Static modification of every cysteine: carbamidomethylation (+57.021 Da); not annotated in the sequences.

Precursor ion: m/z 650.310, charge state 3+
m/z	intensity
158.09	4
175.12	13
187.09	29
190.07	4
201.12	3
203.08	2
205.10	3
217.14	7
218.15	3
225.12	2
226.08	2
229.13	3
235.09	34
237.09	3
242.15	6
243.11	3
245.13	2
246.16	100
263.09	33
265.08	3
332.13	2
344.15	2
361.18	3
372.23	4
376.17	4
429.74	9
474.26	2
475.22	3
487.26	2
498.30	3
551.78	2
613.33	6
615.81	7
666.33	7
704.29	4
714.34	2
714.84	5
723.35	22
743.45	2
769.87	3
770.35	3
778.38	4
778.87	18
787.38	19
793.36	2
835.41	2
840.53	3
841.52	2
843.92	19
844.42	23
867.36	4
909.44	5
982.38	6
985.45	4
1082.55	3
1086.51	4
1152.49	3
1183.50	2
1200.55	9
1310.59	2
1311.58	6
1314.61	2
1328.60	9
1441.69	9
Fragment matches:
175.12,y1
246.16,y2
361.18,y3
474.26,y4
743.45,y6
372.23,y6^2
429.74,y7^2
487.26,y8^2
551.78,y9^2
615.81,y11^2
666.33,y12^2
723.35,y13^2
787.38,y14^2
843.92,y15^2
909.44,y16^2
263.09,b2
376.17,b3
158.09,y1-17
229.13,y2-17
344.15,y3-17
714.34,y13-18^2
714.84,y13-17^2
778.38,y14-18^2
778.87,y14-17^2
835.41,y15-17^2
235.09,a2
217.14,int MI-28
242.15,int IQ
243.11,int QN
245.13,int MI
498.30,int DRLI
844.42,y15^2 isotope
First choice: MMIQNTGAEDDRLIDAR (99%)
Modified residues: none; Calculated mass: 1947.9142 Da; Bond coverage: 14 of 16; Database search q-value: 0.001; Taxon: Ruegeria pomeroyi; Precursor neutral mass: 1947.908 Da; Cleavage: one end was not made by the enzyme; Residues the ladder does not order: G7-A8, R12-L13

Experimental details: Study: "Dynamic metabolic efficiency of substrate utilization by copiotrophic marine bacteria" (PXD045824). The study covers Alteromonas macleodii and Ruegeria pomeroyi DSS-3. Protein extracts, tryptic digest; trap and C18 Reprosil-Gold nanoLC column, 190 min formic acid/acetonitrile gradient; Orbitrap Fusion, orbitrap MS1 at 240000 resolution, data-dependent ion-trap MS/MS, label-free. Recorded for this sample: strain: DSS-3; material: cells; medium: acetate. Protease for the digest: trypsin. Analysis was carried out on Orbitrap Fusion.